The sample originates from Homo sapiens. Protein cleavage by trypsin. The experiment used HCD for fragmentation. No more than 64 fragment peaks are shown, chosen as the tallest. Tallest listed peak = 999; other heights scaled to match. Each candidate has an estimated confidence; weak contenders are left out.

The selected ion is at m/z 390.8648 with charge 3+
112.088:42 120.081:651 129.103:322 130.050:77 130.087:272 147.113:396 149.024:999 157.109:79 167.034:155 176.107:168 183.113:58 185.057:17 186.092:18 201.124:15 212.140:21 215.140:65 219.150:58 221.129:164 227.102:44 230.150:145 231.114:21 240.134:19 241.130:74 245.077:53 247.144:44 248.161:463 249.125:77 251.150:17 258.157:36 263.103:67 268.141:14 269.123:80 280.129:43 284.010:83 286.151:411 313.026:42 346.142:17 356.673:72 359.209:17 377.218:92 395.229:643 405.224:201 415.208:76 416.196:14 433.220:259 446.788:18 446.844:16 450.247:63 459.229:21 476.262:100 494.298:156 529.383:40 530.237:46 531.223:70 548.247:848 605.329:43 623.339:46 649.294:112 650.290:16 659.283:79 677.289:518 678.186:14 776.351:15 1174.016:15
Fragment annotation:
147.113 → y1 +K
248.161 → y2 +T
395.229 → y3 +F
494.298 → y4 +V
623.339 → y5 +E
286.151 → b2 +RE
433.220 → b3 +F
548.247 → b4 +D
677.289 → b5 +E
776.351 → b6 +V
129.103 → y1-H2O
130.087 → y1-NH3
230.150 → y2-H2O
377.218 → y3-H2O
605.329 → y5-H2O
268.141 → b2-H2O
269.123 → b2-NH3
415.208 → b3-H2O
416.196 → b3-NH3
530.237 → b4-H2O
531.223 → b4-NH3
659.283 → b5-H2O
258.157 → a2
405.224 → a3
649.294 → a5
219.150 → int. VF-CO
221.129 → int. FT-CO
231.114 → int. FT-H2O
245.077 → int. DE
247.144 → int. VF
249.125 → int. FT
263.103 → int. FD
112.088 → immonium R-NH3
120.081 → immonium F
First choice: REFDEVFTK [almost certain]
PTMs: none | Calculated mass: 1169.5717 Da | Bonds covered: 7 of 8 | Protein's organism: Homo sapiens | Neutral mass: 1169.573 Da | Order not fixed by the main ion series: R1-E2